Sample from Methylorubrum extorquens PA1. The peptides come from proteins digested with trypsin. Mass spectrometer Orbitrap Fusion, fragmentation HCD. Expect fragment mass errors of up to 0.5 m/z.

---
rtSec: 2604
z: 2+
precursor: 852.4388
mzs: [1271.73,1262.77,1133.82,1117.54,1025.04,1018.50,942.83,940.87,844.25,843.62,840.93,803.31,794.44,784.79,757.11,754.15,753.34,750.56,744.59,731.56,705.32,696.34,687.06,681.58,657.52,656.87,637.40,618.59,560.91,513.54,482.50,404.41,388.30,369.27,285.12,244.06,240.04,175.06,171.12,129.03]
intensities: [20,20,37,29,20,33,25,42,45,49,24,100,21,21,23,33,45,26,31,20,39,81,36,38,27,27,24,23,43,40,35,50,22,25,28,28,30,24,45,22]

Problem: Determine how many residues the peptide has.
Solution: It contains 15 residues.

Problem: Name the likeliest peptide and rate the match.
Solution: VVDQETGEDLTEKLK (prob. 99%)

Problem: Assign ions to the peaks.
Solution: y1-H2O = 129.03, a2 = 171.12, y3 = 388.30, y5 = 618.59, y12^2 = 696.34, y6 = 731.56, y13^2 = 753.34, y14^2 = 803.31, parent-H2O^2 = 843.62, parent-NH3^2 = 844.25, y10 = 1133.82, y11 = 1262.77

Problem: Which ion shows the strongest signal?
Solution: m/z 803.31 is identified as y14^2, representing the last 14 residues (VDQETGEDLTEKLK), charge 2+.

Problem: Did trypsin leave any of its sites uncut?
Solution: 1 left uncut: after K13.